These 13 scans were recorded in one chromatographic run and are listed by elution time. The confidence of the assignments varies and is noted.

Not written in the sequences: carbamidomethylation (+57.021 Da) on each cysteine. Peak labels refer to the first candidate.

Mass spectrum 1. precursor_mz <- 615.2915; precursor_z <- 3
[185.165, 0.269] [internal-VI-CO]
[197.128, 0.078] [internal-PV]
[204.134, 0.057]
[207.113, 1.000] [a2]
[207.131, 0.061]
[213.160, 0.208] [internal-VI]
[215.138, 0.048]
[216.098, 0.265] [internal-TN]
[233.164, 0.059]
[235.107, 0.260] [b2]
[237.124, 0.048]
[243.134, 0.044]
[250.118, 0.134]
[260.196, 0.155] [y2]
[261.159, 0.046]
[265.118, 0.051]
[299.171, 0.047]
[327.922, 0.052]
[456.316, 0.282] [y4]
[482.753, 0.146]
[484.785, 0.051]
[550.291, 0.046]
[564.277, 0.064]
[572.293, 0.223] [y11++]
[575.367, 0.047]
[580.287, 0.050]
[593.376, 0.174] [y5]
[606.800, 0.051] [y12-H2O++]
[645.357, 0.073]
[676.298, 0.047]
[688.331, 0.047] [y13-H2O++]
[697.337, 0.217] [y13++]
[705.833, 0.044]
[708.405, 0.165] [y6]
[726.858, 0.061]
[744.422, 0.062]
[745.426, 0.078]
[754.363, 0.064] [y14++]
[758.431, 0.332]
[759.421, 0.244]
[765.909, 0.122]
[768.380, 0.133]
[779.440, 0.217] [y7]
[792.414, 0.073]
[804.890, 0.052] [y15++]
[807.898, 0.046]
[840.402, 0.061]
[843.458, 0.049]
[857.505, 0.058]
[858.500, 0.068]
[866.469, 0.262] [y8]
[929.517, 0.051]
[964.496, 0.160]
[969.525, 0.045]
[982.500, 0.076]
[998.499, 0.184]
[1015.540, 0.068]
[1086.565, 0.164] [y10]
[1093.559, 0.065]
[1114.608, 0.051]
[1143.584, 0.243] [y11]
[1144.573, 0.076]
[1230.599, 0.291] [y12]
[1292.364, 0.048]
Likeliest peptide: SFTNYSGGYSADHPVIK selected as M+1, 0.85
PTMs: none; Matched intensity: 58%

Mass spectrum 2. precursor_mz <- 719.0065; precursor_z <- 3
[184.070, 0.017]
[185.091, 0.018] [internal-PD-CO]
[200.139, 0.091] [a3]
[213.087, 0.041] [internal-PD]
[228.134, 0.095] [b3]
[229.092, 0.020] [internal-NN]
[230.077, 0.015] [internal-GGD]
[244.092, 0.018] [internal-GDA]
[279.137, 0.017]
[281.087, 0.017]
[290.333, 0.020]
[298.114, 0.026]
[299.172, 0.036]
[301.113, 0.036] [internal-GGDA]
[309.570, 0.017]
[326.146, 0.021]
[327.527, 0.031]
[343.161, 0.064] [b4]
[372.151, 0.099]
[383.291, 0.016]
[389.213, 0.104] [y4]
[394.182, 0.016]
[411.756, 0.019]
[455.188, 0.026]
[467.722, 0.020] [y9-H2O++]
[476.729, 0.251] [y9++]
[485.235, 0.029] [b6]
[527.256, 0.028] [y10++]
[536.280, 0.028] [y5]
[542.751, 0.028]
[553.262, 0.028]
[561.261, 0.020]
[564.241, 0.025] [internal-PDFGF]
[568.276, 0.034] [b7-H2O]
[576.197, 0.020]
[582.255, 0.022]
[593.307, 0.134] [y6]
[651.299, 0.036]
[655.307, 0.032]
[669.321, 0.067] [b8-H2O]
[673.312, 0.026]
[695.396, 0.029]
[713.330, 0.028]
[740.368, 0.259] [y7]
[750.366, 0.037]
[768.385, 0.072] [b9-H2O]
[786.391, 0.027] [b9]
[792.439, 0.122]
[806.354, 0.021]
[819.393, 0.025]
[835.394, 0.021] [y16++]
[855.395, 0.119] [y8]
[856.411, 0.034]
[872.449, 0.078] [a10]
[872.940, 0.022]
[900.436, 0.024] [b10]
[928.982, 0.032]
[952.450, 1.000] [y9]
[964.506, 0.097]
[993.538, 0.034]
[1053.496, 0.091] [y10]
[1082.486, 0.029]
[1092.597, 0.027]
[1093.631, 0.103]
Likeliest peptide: IGGDAATTVNNSTPDFGFGGQK selected as M+1, 0.60; IGGDAATTVNN(+0.98)STPDFGFGGQK, 0.20; IGGDAATTVN(+0.98)NSTPDFGFGGQK, 0.05

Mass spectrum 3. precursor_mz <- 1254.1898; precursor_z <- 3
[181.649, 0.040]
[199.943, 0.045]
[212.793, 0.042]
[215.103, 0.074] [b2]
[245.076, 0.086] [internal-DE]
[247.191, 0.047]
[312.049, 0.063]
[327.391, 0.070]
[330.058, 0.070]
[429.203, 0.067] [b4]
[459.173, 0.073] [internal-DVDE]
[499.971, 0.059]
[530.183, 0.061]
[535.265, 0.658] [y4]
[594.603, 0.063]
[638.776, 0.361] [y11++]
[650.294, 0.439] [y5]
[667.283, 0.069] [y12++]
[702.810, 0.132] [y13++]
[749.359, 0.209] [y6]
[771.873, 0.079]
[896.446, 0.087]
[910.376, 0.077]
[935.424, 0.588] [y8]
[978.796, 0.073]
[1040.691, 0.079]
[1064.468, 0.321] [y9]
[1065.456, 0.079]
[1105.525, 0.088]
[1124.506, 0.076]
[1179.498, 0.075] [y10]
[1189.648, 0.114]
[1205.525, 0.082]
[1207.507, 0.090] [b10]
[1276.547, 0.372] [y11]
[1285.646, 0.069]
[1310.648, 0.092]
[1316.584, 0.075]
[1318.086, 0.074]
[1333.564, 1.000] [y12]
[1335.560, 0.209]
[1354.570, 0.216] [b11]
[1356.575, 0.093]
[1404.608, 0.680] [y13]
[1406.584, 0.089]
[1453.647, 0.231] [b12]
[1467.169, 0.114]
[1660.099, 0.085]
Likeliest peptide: VDVDEYDENKFVDEEDGGDGQAGPDEGEVDSCLR selected as M+1, 0.85; VDVDEYDENKFVDEEDGGDGQ(+0.98)AGPDEGEVDSCLR, 0.05
Deamidation and a 13C precursor both add about 1 Da.
PTMs: only the fixed ones; Matched intensity: 71%

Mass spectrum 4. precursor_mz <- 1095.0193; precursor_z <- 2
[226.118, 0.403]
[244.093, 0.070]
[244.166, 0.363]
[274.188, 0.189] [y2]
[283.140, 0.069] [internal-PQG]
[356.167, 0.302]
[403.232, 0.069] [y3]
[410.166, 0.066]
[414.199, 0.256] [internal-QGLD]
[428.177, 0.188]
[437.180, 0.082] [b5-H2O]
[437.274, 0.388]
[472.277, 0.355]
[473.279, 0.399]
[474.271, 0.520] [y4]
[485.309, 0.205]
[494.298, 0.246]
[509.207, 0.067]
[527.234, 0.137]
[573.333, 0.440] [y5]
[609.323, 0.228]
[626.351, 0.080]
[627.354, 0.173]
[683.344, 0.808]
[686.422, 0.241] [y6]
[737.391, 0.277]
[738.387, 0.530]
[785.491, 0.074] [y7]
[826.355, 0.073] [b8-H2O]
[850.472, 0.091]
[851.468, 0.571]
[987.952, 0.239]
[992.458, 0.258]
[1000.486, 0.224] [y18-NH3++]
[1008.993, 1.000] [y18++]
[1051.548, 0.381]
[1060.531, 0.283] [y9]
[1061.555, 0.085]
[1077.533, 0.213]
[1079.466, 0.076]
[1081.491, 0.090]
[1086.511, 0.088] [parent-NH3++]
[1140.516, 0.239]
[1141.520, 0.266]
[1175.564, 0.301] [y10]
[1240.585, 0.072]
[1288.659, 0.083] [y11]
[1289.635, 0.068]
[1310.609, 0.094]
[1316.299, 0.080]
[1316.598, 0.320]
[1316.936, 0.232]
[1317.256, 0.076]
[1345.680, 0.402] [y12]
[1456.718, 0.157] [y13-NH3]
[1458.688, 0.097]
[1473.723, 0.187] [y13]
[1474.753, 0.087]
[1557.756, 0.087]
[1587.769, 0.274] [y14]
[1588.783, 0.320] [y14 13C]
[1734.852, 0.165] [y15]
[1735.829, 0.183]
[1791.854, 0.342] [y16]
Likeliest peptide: GN(+0.98)PQGFNQGLDCDVIVAEVR, 0.50; GNPQGFNQGLDCDVIVAEVR selected as M+1, 0.45

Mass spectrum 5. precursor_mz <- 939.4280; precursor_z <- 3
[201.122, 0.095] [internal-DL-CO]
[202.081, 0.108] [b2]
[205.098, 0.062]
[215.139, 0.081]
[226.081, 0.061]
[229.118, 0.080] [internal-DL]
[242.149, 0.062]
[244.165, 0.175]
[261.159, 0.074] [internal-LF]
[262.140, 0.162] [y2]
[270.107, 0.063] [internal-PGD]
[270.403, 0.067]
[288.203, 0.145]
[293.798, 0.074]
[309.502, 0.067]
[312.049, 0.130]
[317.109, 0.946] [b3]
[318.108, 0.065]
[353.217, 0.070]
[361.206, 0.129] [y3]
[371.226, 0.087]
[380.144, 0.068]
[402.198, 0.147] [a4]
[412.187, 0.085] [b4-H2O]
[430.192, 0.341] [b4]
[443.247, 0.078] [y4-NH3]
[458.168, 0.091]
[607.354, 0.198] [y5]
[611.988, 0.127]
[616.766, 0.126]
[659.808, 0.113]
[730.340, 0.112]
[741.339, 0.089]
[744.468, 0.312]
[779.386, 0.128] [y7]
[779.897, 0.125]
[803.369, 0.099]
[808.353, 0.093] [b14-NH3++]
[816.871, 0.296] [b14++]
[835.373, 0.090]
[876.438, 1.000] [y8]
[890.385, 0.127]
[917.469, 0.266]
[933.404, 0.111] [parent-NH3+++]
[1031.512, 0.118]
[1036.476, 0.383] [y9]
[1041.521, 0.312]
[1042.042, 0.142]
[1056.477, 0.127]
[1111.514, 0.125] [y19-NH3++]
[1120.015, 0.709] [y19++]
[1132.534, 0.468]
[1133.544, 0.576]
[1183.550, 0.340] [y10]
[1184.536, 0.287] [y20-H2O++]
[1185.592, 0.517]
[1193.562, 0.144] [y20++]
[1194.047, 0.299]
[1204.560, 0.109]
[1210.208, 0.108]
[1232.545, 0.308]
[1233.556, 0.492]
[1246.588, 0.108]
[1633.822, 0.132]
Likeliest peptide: SNDLFPVHHLDNNEFCPGDFVVDK selected as M+1, 0.90
PTMs: only the fixed ones; Matched intensity: 48%

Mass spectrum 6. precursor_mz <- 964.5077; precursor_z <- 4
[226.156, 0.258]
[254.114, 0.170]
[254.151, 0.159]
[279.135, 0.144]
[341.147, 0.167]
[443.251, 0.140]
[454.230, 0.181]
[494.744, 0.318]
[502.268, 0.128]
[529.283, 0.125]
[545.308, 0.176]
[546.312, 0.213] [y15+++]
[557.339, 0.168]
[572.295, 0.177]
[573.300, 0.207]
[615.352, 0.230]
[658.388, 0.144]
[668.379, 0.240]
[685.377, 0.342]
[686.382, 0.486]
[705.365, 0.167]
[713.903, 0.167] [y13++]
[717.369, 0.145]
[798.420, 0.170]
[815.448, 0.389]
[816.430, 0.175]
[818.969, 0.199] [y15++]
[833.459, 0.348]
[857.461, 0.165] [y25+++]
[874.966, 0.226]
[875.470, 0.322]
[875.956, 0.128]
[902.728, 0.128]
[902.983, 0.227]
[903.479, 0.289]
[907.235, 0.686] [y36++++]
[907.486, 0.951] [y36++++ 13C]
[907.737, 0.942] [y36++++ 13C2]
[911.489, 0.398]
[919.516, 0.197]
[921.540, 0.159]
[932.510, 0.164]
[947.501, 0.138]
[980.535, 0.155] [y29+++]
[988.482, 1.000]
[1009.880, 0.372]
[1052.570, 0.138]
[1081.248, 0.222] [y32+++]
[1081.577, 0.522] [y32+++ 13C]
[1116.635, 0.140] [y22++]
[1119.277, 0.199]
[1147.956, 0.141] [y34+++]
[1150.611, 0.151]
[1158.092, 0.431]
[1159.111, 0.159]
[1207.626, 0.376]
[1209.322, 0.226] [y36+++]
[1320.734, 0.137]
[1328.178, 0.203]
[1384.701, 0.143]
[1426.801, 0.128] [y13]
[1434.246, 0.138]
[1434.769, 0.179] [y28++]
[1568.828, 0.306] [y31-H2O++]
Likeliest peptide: (+43.01)-SVPSSLSQSAINANSHGGPALSLPLPLHAAHNQLLNAK, 0.60

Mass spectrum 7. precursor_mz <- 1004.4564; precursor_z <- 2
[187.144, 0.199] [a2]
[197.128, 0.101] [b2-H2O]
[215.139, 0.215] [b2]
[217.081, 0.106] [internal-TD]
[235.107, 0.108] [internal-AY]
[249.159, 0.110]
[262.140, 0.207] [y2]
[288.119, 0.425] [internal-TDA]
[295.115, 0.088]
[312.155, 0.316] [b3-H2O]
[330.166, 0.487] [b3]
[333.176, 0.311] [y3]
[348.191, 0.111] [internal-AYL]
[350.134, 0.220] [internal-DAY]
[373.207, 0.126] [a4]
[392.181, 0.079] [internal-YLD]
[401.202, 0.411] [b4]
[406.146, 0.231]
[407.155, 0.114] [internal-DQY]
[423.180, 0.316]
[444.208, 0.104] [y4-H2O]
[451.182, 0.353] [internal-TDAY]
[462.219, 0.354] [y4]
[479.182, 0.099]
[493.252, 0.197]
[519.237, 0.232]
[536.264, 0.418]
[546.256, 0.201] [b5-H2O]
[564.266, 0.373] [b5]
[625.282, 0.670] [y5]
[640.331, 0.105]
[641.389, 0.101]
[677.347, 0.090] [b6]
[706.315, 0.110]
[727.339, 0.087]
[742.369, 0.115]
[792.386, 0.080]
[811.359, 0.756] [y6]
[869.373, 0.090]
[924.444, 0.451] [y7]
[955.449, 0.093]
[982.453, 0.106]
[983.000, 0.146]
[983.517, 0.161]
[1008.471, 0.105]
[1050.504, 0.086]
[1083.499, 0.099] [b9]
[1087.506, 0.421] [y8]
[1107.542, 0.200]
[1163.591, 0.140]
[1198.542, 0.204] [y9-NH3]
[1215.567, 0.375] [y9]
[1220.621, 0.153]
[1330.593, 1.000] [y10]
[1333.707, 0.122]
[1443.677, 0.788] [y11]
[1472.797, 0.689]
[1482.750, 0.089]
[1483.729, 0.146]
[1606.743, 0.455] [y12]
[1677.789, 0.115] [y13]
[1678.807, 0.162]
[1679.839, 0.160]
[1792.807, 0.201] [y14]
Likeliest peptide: ITDAYLDQYLWYEADK selected as M+1, 0.90
PTMs: none; Matched intensity: 68%

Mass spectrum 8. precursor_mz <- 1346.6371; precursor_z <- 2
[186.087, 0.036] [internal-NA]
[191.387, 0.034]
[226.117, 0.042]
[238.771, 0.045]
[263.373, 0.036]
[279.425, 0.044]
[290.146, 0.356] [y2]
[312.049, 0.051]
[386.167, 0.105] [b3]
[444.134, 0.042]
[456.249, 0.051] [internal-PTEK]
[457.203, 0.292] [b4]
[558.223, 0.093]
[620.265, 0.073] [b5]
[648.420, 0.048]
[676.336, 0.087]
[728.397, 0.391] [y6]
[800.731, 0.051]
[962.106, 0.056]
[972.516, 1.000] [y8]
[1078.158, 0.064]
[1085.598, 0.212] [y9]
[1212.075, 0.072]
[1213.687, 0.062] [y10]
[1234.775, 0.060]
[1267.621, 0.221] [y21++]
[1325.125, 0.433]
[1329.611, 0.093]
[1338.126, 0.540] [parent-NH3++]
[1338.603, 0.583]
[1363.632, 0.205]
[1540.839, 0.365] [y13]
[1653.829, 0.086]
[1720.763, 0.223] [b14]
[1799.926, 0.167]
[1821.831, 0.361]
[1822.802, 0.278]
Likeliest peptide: (+43.01)-DINAYNCEEPTEKLPFPIIDDR, 0.90
PTMs: carbamylation on the N-terminus; Precursor mass error: +4.1 ppm; Matched intensity: 56%

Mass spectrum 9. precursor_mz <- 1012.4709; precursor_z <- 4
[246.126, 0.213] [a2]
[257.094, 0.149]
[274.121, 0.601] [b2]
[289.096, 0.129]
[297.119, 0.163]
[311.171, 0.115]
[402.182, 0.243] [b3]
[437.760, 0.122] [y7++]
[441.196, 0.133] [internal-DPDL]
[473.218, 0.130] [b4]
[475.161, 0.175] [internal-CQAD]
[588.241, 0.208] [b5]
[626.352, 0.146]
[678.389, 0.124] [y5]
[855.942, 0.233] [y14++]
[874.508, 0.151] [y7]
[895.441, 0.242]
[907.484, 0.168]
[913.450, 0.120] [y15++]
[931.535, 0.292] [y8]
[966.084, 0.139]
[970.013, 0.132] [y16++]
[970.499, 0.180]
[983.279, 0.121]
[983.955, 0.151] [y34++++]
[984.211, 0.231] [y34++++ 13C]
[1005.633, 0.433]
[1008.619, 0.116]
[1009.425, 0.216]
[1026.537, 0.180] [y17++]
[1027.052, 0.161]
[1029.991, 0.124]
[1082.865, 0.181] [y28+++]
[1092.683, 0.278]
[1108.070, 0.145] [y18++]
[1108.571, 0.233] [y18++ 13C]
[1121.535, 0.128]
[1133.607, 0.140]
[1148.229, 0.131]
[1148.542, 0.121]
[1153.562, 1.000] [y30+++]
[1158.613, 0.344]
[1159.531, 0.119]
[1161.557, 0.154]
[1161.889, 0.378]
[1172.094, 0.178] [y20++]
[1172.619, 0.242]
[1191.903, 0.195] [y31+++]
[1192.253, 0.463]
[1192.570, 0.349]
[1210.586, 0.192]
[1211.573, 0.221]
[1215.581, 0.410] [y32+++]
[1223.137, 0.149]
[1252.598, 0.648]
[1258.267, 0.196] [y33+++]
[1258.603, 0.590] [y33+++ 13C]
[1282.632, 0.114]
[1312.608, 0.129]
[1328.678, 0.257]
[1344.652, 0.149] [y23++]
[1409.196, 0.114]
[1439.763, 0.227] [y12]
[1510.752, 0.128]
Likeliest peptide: LCQADPDLDSDKDETGAYLIDRDPTYFGPVLNYLR selected as M+1, 0.90
PTMs: only the fixed ones; Matched intensity: 48%

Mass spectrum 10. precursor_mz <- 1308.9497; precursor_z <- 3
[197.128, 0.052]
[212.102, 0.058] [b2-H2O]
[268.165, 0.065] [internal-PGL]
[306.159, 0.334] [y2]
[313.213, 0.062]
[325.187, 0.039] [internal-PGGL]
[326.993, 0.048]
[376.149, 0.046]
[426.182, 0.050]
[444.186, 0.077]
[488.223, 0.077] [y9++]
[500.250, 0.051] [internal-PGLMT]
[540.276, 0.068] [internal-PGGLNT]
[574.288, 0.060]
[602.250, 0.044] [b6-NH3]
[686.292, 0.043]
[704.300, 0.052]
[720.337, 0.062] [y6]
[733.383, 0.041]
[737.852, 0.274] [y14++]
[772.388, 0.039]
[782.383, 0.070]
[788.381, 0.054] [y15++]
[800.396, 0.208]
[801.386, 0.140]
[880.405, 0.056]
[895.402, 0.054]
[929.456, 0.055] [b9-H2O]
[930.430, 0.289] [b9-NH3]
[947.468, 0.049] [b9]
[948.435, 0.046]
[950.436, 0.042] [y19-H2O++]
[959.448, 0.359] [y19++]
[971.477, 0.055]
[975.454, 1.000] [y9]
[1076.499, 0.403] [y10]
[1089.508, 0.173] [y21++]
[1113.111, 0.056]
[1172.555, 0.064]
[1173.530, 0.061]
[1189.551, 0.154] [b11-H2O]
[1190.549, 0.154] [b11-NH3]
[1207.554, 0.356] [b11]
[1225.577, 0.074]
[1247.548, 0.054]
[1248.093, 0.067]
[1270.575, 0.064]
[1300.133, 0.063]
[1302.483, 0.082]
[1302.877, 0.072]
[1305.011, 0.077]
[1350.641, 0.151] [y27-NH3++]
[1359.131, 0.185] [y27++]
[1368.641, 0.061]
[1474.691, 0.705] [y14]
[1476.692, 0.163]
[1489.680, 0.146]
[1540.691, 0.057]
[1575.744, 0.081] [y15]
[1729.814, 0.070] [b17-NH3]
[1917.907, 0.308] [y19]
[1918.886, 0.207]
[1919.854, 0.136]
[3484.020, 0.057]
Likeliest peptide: QTQFGGLNTPYPGGLNTPYPGGMTPGLMTPGTGELDMR selected as M+1, 0.75; QTQFGGLNTPYPGGLN(+0.98)TPYPGGMTPGLMTPGTGELDMR, 0.05

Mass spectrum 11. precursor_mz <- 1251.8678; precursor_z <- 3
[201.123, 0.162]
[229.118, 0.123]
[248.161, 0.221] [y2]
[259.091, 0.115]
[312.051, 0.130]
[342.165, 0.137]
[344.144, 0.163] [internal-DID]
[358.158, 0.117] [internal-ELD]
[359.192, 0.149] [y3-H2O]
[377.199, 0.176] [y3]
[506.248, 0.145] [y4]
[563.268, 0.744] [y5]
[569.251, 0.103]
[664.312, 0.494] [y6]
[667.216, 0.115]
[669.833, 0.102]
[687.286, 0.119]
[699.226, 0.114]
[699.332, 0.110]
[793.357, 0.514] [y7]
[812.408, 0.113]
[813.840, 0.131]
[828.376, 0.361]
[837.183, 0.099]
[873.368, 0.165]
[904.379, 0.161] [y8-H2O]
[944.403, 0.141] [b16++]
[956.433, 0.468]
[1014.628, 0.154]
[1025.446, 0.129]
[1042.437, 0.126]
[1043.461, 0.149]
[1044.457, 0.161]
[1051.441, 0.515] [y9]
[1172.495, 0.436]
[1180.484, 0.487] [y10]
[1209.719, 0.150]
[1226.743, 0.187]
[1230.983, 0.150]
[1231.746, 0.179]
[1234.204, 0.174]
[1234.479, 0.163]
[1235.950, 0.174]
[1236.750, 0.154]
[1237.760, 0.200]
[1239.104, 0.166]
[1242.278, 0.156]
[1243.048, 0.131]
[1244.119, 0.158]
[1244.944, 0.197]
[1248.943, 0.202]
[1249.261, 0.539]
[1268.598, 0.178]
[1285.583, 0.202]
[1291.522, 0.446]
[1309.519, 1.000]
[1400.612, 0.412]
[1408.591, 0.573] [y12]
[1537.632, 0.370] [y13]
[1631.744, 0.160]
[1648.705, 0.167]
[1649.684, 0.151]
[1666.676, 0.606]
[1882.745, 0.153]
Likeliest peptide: (+42.01)-MADIDNKEQSELDQDLDDVEEVEEEETGEETK, 0.45; MADIDNK(+42.01)EQSELDQDLDDVEEVEEEETGEETK, 0.40
The site of the modification is ambiguous.

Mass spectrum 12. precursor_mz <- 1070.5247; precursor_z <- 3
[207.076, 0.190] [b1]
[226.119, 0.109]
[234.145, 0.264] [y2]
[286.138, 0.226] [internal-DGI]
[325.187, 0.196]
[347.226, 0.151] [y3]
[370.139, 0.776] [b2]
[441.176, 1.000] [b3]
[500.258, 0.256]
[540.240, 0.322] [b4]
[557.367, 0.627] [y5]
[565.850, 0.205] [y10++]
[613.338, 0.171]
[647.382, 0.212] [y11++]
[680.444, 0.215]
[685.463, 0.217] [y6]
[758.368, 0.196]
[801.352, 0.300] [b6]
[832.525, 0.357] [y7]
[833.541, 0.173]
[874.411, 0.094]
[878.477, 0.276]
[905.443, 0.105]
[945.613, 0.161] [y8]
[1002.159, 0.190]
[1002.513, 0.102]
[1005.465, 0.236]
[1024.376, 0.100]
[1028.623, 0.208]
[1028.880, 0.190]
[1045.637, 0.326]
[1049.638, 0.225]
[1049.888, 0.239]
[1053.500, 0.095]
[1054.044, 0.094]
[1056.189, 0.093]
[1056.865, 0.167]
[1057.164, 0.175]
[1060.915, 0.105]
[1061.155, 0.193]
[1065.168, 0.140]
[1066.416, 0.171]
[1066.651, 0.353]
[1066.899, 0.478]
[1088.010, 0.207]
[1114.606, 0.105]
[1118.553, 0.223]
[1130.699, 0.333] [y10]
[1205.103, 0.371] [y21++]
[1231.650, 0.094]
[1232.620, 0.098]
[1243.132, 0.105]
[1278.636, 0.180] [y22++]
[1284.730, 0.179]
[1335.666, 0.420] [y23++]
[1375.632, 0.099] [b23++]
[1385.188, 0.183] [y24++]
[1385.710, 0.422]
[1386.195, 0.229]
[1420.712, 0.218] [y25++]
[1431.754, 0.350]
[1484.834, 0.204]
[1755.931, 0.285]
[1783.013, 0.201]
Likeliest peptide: (+43.01)-YYAVNFPMRDGIDDESYGQIFKPIISK, 0.99
PTMs: carbamylation on the N-terminus; Precursor mass error: -0.5 ppm; Matched intensity: 45%

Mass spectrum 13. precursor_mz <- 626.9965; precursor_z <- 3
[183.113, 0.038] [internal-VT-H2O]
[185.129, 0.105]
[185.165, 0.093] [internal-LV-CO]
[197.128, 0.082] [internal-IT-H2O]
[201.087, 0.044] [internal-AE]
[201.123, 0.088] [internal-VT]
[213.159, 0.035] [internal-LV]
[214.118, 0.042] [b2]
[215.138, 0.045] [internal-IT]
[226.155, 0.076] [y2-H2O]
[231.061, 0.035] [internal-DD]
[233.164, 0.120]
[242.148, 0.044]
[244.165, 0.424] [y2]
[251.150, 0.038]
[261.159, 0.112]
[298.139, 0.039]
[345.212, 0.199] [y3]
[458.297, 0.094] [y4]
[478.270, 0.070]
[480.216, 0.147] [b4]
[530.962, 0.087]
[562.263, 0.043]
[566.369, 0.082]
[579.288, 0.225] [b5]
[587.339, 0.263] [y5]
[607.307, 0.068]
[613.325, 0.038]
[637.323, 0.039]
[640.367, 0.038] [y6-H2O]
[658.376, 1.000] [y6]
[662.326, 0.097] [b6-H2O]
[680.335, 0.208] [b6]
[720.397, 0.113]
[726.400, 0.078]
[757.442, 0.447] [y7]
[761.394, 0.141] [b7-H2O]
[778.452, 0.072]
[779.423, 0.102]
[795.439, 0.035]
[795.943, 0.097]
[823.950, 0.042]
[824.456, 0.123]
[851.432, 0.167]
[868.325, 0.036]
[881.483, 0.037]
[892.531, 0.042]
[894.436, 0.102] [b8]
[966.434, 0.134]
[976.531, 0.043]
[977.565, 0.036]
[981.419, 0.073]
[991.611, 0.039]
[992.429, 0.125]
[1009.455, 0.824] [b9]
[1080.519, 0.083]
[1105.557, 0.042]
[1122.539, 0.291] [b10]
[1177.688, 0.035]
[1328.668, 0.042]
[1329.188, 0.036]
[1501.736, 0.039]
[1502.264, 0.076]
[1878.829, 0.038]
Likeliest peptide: (+43.01)-GLEHVTVDDLVAEITPK, 0.99
PTMs: carbamylation on the N-terminus; Precursor mass error: -3.1 ppm; Matched intensity: 66%

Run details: The origin of the sample is Homo sapiens. Sample conditions: material: cell lysate tryptic digest; method: 1D RP UHPLC-MS/MS, 480 min gradient. Proteolysis: trypsin. Fragmentation: HCD.